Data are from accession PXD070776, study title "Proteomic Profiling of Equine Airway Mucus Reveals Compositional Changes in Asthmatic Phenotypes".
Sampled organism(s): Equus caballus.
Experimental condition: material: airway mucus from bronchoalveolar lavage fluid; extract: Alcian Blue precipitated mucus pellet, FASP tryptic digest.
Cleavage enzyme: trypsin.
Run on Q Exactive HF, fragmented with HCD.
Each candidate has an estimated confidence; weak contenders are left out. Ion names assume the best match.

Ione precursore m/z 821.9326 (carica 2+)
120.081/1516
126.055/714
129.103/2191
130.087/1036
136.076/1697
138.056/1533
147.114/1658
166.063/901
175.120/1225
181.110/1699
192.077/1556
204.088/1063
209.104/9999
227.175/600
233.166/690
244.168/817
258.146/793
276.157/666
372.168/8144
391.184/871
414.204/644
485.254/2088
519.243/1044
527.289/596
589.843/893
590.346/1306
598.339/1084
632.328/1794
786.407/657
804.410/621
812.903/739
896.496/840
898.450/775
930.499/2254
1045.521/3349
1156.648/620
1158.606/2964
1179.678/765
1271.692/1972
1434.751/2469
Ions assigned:
y1 +K 147.114
y2 +E 276.157
y3 +D 391.184
y4 +Q 519.243
y5 +L 632.328
y8 +GQI 930.499
y9 +N[+0.9840] 1045.521
y10 +L 1158.606
y11 +I 1271.692
y12 +Y 1434.751
y13++ +H 786.407
b2 +AH 209.104
b3 +Y 372.168
b4 +I 485.254
b5 +L 598.339
b8 +N[+0.9840]GQ 898.450
y1-H2O 129.103
y1-NH3 130.087
y2-H2O 258.146
a2 181.110
int. IL 227.175
int. LN[+0.9840]GQ 414.204
immonium Y 136.076
Peptide: AHYILN[+0.9840]GQILQDEK
ID confidence: 0.99
Theoretical neutral mass: 1641.8362 Da
Error: +8.8 ppm
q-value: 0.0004
From protein: Pregnancy zone protein (LOC100061763, F6REX3)
Location: 476-489
Precursor neutral mass: 1641.851 Da